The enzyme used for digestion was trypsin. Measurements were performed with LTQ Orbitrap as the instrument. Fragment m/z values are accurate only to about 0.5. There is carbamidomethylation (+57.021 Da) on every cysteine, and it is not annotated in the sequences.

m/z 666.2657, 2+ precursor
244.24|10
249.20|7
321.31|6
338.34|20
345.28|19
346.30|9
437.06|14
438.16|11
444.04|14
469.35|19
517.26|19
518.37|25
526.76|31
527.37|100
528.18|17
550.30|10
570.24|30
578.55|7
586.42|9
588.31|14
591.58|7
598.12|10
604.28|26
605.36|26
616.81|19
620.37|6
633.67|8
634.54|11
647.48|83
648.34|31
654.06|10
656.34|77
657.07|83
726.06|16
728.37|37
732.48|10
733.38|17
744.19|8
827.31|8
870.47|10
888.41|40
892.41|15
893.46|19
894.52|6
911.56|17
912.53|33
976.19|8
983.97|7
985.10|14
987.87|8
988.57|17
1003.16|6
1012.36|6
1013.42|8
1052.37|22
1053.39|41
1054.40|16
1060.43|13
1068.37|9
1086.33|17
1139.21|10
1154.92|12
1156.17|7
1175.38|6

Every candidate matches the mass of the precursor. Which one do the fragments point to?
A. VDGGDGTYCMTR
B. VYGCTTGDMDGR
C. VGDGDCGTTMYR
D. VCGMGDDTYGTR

(C)

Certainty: 99%
Fragment annotation: a_3 (244.24) | y_2-NH3 (321.31) | y_2 (338.34) | b_5 (444.04) | y_3 (469.35) | y_4 (570.24) | y_10²⁺ (588.31) | b_6 (604.28) | y_11²⁺ (616.81) | parent-H2O²⁺ (657.07) | y_6 (728.37) | b_8-H2O (744.19) | y_7-H2O (870.47) | y_7 (888.41) | y_9 (1060.43) | y_10 (1175.38)